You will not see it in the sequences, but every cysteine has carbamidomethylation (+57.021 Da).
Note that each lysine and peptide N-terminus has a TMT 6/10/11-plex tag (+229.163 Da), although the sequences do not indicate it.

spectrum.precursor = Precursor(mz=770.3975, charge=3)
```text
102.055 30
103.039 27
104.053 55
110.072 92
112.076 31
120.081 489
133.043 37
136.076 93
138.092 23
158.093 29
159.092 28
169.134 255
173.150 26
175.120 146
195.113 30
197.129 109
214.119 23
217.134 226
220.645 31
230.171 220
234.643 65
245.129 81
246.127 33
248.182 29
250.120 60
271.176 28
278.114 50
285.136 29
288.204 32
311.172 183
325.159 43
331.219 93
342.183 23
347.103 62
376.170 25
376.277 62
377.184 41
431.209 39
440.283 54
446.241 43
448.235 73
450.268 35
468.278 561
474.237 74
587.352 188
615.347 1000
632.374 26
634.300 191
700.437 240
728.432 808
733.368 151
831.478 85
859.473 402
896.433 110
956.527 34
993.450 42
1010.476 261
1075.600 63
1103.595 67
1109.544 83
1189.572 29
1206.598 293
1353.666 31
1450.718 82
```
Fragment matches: y1 +R (175.120) | y2 +I (288.204) | y3 +C (448.235) | y5 +GE (634.300) | y6 +V (733.368) | y7 +Y (896.433) | y8 +N (1010.476) | y9 +V (1109.544) | y10 +P (1206.598) | y11 +F (1353.666) | y12 +P (1450.718) | b1 +T (331.219) | b2 +H (468.278) | b2++ (234.643) | b3 +F (615.347) | b4 +L (728.432) | b5 +M (859.473) | b6 +P (956.527) | b7 +F (1103.595) | y1-NH3 (158.093) | y2-NH3 (271.176) | y3-NH3 (431.209) | y8-NH3 (993.450) | y10-NH3 (1189.572) | b2-H2O (450.268) | a2 (440.283) | a3 (587.352) | a4 (700.437) | a5 (831.478) | a7 (1075.600) | internal PV-CO (169.134) | internal PV (197.129) | internal VN (214.119) | internal PF-CO (217.134) | internal PF (245.129) | internal NY-CO (250.120) | internal NY (278.114) | internal HF (285.136) | internal PVN (311.172) | internal LMP (342.183) | internal GEC (347.103) | internal MPF (376.170) | internal VNY (377.184) | internal PVNY (474.237) | immonium E (102.055) | immonium M (104.053) | immonium H (110.072) | immonium F (120.081) | immonium C(cam) (133.043) | immonium Y (136.076) | cleaved tag (230.171)
Proposed peptide: THFLMPFPVNYVGECIR
Confidence: very high
Error: +0.3 ppm
Matched intensity: 95%
Backbone bonds with an ion: 15 of 16
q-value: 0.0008
Protein's organism: Homo sapiens
Stretches of unproven order: G13-E14

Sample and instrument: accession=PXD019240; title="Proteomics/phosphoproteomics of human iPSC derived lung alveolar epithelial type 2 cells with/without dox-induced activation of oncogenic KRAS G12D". Sample organism: Homo sapiens. Recorded for this sample: strain: iPSC line with NKX2-1 GFP and SFTPC tdTomato reporters; material: iPSC-derived alveolar epithelial type 2 cells; genotype: doxycycline-inducible KRAS G12D in AAVS1; extract: whole proteome; tmt mix: doxycycline vs vehicle. Proteolysis was carried out with trypsin. Instrument for these spectra: Q Exactive HF-X. The software merged each recognised isotope cluster into one peak at charge 1.